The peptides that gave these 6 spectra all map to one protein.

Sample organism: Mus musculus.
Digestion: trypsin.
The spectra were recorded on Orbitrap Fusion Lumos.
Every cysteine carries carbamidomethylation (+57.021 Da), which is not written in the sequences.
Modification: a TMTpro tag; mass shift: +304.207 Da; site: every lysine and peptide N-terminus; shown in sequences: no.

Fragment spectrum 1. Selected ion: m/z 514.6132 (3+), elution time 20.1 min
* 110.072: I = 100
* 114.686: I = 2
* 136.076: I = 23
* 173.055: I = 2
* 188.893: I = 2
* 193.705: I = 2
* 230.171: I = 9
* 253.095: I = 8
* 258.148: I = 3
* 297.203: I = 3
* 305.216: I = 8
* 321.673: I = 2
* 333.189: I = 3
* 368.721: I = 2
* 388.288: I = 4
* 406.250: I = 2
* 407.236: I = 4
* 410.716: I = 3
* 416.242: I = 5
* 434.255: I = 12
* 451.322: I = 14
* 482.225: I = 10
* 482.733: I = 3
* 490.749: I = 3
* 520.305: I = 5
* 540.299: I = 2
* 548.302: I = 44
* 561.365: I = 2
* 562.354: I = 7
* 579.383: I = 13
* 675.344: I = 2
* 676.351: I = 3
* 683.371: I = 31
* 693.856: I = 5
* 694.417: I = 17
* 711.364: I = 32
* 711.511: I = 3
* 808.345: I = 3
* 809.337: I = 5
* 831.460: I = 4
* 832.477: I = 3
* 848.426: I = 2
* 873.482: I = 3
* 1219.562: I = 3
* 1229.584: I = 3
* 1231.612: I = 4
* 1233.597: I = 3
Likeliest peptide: ENYHDQK [99%]
Interpreted peaks: 110.07 Imm-H | 548.30 b2 | 711.36 b3 | 683.37 a3 | 136.08 Imm-Y | 694.42 y3 | 451.32 y1 | 579.38 y2 | 434.26 b1 | 482.23 b5^2+ | 305.22 tag ion | 253.10 internal HD | 562.35 y2-NH3 | 520.31 a2 | 416.24 y4^2+ | 407.24 y4-H2O^2+ | 831.46 y4 | 848.43 b4

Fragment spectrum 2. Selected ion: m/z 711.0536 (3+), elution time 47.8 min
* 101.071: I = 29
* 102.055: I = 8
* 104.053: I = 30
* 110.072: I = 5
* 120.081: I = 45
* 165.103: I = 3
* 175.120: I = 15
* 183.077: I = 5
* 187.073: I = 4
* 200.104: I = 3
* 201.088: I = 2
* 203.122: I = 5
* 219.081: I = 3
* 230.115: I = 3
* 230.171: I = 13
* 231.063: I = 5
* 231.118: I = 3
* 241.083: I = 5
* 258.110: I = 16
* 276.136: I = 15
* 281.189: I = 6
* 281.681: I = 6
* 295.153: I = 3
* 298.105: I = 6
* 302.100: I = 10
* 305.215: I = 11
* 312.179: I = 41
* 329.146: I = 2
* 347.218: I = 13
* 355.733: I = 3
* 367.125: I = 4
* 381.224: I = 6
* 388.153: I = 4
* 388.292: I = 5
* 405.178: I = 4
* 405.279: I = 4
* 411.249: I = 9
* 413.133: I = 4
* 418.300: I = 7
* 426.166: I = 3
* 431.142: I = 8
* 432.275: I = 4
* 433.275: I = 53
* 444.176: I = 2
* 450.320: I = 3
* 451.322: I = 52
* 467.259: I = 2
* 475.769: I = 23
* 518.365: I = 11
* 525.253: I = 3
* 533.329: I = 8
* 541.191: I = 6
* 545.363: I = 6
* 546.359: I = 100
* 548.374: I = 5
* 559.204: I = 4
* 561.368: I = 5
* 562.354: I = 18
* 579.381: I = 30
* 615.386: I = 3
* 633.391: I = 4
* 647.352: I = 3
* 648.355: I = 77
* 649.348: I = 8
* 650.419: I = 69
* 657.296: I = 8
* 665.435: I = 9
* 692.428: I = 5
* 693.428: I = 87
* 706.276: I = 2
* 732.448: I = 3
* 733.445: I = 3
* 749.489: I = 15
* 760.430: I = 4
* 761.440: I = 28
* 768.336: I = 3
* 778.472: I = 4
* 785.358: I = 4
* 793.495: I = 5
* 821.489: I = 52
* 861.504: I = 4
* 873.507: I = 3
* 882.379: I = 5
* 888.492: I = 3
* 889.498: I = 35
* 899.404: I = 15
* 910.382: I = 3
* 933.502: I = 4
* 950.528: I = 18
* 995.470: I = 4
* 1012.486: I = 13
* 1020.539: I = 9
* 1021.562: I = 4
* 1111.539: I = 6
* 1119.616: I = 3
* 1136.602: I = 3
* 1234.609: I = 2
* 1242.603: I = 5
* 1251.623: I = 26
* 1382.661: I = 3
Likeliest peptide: QIFQEADDMVAQK [99%]
Interpreted peaks: 546.36 b2 | 693.43 b3 | 650.42 y3 | 433.28 b1 | 451.32 y1 | 821.49 b4 | 120.08 Imm-F | 104.05 Imm-M | 579.38 y2 | 101.07 Imm-Q | 1251.62 b8 | 562.35 y2-NH3 | 950.53 b5 | 258.11 internal QE | 276.14 internal FQ | 749.49 y4 | 518.37 a2 | 305.22 tag ion | 302.10 internal ADD | 665.44 a3 | 102.06 Imm-E | 431.14 internal EADD | 281.68 y2-NH3^2+ | 203.12 internal MV-CO | 231.06 internal DD | 561.37 y2-H2O | 793.50 a4 | 183.08 internal EA-H2O | 405.18 internal FQE | 633.39 y3-NH3 | 1021.56 b6 | 405.28 a1 | 933.50 b5-NH3 | 187.07 internal AD | 1136.60 b7 | 200.10 internal AQ | 231.12 internal MV | 230.12 internal QE-CO | 1382.66 b9 | 329.15 internal QEA | 444.18 internal QEAD | 201.09 internal EA
Probable co-eluting peptide: IDDLQMVLNQTEDHR [z=3] - 175.12 y1 | 312.18 y2 | 533.33 b2 | 648.36 b3 | 657.30 y5 | 761.44 b4 | 785.36 y6 | 889.50 b5 | 899.40 y7 | 1012.49 y8 | 1020.54 b6 | 1119.62 b7

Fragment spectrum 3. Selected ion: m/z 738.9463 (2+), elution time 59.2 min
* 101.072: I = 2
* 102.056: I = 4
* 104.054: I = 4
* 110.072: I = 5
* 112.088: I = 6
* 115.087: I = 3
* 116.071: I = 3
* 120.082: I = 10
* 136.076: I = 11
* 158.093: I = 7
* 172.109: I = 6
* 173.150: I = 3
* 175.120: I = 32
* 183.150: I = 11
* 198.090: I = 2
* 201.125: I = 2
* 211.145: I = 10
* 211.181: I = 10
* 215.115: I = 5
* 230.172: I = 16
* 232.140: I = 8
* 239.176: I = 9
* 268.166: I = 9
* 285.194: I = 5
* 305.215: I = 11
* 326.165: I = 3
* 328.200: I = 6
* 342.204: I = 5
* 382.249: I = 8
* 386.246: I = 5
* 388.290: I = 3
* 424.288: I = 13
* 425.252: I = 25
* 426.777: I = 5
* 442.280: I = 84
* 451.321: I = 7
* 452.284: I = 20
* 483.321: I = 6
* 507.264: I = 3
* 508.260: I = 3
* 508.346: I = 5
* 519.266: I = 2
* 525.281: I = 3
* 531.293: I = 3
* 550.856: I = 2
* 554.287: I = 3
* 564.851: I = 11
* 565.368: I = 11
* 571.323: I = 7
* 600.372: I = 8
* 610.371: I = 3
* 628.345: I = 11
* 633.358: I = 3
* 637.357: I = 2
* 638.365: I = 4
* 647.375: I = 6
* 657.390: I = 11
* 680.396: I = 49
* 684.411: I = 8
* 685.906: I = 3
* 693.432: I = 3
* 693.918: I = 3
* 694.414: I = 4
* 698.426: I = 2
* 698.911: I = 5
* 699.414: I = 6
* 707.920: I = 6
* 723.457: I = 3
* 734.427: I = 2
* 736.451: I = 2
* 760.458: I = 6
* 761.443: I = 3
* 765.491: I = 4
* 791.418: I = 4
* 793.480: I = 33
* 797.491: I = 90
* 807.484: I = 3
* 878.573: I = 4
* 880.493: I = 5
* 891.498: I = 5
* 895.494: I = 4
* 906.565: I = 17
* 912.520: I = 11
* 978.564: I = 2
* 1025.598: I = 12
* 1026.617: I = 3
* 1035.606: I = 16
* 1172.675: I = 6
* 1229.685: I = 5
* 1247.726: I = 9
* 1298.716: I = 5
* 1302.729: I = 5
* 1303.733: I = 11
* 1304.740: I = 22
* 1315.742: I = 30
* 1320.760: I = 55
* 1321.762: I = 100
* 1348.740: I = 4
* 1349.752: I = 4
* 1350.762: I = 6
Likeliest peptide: FLDLLEPLGR [99%]
Interpreted peaks: 797.49 y7 | 442.28 y4 | 680.40 b3 | 793.48 b4 | 175.12 y1 | 425.25 y4-NH3 | 452.28 b1 | 906.57 b5 | 1035.61 b6 | 424.29 a1 | 1025.60 y9 | 305.22 tag ion | 183.15 internal PL-CO | 565.37 b2 | 912.52 y8 | 211.15 internal PL | 120.08 Imm-F | 268.17 internal PLG | 684.41 y6 | 232.14 y2 | 158.09 y1-NH3 | 571.32 y5 | 112.09 Imm-R-NH3 | 328.20 y3-NH3 | 215.12 y2-NH3 | 342.20 internal LDL | 102.06 Imm-E | 878.57 a5 | 895.49 y8-NH3

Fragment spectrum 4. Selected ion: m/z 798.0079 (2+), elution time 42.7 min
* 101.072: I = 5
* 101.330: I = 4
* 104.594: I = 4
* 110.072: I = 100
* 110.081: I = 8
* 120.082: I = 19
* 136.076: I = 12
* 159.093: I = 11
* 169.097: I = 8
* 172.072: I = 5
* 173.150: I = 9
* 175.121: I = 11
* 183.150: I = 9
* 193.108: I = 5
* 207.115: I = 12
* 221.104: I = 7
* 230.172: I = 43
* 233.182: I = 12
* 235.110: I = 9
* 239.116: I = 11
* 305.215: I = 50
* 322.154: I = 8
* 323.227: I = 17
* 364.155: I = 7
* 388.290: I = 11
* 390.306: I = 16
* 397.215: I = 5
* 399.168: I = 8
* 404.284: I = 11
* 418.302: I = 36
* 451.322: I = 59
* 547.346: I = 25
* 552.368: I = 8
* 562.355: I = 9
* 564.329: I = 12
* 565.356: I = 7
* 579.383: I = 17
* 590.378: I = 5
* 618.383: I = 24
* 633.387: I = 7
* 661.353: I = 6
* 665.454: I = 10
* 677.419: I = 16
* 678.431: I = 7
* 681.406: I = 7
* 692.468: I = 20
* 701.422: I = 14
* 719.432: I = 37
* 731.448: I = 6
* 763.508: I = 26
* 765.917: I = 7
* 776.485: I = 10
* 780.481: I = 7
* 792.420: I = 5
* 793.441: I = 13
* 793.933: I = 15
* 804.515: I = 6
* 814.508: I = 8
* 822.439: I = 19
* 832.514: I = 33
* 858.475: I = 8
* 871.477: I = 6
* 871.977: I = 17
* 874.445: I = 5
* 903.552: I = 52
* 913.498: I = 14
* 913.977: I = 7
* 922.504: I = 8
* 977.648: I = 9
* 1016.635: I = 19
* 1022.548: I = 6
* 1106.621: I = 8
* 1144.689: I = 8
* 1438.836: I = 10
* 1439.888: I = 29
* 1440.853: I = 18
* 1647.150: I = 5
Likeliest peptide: LEATLALQK [99%]
Interpreted peaks: 451.32 y1 | 903.55 b6 | 305.22 tag ion | 719.43 b4 | 418.30 b1 | 832.51 b5 | 763.51 y4 | 547.35 b2 | 618.38 b3 | 692.47 y3 | 1016.64 b7 | 579.38 y2 | 390.31 a1 | 701.42 b4-H2O | 562.36 y2-NH3 | 977.65 y6 | 814.51 b5-H2O | 1144.69 b8 | 590.38 a3 | 101.07 Imm-Q

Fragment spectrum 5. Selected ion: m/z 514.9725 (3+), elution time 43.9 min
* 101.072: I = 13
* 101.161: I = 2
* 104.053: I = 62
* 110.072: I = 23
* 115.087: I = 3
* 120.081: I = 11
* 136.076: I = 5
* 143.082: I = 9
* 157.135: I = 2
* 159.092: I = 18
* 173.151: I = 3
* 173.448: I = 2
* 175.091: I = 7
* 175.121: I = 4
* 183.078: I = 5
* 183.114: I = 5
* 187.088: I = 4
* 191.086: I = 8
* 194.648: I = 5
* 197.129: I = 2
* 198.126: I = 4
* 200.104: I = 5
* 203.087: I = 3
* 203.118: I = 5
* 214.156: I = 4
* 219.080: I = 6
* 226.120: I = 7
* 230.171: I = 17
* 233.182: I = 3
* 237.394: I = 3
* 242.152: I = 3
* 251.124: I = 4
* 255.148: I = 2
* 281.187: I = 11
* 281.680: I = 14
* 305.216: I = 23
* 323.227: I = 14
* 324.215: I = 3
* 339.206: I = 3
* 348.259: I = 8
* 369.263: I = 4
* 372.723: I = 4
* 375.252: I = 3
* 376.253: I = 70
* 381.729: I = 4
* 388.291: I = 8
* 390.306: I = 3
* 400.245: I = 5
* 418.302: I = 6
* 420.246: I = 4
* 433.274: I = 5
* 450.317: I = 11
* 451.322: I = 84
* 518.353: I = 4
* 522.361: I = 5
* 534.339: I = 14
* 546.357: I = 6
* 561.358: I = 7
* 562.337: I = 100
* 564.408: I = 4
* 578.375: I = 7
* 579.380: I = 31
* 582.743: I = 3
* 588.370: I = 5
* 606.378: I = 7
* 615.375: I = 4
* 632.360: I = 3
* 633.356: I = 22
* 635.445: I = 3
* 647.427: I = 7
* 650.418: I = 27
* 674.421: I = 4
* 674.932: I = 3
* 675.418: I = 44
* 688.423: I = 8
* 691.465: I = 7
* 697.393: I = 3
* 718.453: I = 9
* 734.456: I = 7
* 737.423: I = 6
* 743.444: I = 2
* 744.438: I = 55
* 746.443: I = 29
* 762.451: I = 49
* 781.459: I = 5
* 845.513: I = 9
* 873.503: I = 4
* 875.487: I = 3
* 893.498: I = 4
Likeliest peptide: AWLSMAQK [99%]
Interpreted peaks: 562.34 b2 | 451.32 y1 | 376.25 b1 | 104.05 Imm-M | 744.44 b4-H2O | 762.45 b4 | 675.42 b3 | 579.38 y2 | 650.42 y3 | 305.22 tag ion | 159.09 Imm-W | 534.34 a2 | 281.68 y2-NH3^2+ | 101.07 Imm-Q | 348.26 a1 | 191.09 internal SM-CO | 175.09 internal MA-CO | 734.46 a4 | 647.43 a3 | 219.08 internal SM | 781.46 y4 | 200.10 internal AQ | 893.50 b5 | 875.49 b5-H2O | 203.09 internal MA

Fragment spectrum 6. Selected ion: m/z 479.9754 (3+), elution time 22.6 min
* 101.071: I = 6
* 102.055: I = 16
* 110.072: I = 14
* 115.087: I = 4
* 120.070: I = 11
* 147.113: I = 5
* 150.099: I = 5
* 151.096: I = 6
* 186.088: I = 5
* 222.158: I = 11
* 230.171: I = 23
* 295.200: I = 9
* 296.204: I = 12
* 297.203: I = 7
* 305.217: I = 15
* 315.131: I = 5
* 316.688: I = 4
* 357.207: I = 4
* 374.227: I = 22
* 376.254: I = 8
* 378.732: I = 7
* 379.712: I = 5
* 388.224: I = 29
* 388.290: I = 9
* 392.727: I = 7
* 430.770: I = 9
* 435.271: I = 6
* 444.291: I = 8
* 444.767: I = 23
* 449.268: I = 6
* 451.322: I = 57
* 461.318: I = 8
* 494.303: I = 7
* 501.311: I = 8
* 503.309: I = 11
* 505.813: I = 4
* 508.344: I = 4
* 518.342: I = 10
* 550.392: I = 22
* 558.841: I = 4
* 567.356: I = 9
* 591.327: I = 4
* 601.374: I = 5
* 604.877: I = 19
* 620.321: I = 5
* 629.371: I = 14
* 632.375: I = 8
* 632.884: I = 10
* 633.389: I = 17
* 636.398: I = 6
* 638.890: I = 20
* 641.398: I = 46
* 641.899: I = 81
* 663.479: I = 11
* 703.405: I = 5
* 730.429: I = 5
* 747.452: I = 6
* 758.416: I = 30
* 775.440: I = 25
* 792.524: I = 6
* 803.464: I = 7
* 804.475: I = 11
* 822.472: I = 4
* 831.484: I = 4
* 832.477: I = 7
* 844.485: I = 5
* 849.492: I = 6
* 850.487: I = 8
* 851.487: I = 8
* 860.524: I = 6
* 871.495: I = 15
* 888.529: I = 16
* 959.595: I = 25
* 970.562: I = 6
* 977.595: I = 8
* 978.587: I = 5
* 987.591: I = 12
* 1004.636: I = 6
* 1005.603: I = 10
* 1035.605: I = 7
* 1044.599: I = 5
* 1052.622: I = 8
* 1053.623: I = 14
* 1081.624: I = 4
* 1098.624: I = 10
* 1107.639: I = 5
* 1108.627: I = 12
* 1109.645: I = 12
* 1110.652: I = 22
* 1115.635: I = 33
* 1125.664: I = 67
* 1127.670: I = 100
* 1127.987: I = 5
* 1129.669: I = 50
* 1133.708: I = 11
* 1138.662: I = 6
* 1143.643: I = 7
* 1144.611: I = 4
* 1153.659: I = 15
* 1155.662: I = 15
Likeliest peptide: RGQELVK [99%]
Interpreted peaks: 451.32 y1 | 758.42 b4-NH3 | 388.22 b4^2+ | 959.60 y6-H2O | 775.44 b4 | 444.77 b5^2+ | 550.39 y2 | 102.06 Imm-E | 888.53 b5 | 871.50 b5-NH3 | 305.22 tag ion | 629.37 b3-NH3 | 987.59 b6 | 663.48 y3 | 518.34 b2 | 977.60 y6 | 501.31 b2-NH3 | 461.32 b1 | 494.30 b6^2+ | 747.45 a4 | 970.56 b6-NH3 | 101.07 Imm-Q | 792.52 y4 | 315.13 internal GQE | 379.71 b4-NH3^2+

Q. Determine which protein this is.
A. Spectrin beta chain, erythrocytic (Sptb, P15508).